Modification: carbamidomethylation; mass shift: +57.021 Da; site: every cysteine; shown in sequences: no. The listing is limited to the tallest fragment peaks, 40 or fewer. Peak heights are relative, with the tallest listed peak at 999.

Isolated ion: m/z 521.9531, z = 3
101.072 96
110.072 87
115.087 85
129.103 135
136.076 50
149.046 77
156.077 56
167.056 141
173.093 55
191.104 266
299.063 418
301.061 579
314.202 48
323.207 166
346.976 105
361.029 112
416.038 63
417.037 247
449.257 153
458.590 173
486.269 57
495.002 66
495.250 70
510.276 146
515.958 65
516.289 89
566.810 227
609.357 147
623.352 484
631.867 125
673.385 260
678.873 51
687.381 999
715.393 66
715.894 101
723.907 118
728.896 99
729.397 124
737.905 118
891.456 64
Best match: SKRSTISSREIQTA 90%
Molecular formula: C63H114N22O24 | Monoisotopic mass: 1562.8376 Da | Precursor error: -0.1 ppm | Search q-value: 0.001 | From protein: Histone H2B type 1-A (H2BC1, Q96A08) | Location: 86-99 | Peptide ends: one end was not made by the enzyme | Order not shown by the fragments: S1-I6, S7-E10
Annotation:
  101.07 Q immonium
  173.09 y2-H2O
  191.10 y2
  486.27 internal-SREI
  566.81 b10++
  623.35 b11++
  678.87 b12-NH3++
  687.38 b12++
  728.90 b13-H2O++
  729.40 b13-NH3++
  737.91 b13++
  891.46 y8

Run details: The specimen is from Homo sapiens. Conditions of this sample: material: sperm; extract: acid-extracted protamines, gel bands of protamine 1 and 2. Protease used: chymotrypsin. Instrument | Orbitrap Fusion Lumos.